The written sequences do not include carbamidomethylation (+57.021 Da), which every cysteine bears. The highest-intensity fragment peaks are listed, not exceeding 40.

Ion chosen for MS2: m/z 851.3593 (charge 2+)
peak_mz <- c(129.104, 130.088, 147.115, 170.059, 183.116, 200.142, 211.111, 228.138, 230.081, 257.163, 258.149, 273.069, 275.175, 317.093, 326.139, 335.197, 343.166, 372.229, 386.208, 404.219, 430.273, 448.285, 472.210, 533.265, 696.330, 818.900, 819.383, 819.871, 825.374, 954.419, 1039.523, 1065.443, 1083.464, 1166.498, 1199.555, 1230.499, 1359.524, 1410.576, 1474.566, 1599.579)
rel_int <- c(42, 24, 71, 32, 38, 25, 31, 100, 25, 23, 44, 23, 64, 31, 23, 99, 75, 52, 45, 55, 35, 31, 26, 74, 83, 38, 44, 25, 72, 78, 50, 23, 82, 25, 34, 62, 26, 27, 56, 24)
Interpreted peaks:
147.12	y(1) +K
275.18	y(2) +Q
404.22	y(3) +E
533.27	y(4) +E
696.33	y(5) +Y
825.37	y(6) +E
954.42	y(7) +E
1083.46	y(8) +E
1230.50	y(9) +M[Oxidation]
1474.57	y(11) +DE
228.14	b(2) +LN
343.17	b(3) +D
472.21	b(4) +E
129.10	y(1)-H2O
130.09	y(1)-NH3
257.16	y(2)-H2O
258.15	y(2)-NH3
386.21	y(3)-H2O
1065.44	y(8)-H2O
1166.50	y(9)-CH4SO
1410.58	y(11)-CH4SO
211.11	b(2)-NH3
326.14	b(3)-NH3
200.14	a(2)
230.08	ND internal
Leading candidate: LNDEM[Oxidation]EEEYEEQK
Probability correct: 0.99
Close rivals: n/a
Mods: oxidation on M5 | Chemical formula: C69H104N16O32S | Precursor mass error: +18.6 ppm | Backbone bonds with an ion: 11 of 12 | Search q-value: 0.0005 | From protein: Cell division protein SepF (sepF, A0A1D2LWH4) | Protein's organism: Brochothrix thermosphacta | Observed mass: 1700.704 Da

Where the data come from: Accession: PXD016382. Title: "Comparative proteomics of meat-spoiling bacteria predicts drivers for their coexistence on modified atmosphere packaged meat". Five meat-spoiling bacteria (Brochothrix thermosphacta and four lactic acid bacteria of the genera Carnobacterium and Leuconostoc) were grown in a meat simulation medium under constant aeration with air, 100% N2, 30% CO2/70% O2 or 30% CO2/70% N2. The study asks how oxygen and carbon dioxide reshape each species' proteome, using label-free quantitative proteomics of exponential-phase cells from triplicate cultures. Sample details: material: bacterial cells; medium: meat simulation medium; time: exponential growth phase. Proteolysis: trypsin. Recorded with HCD fragmentation (instrument: Q Exactive HF-X).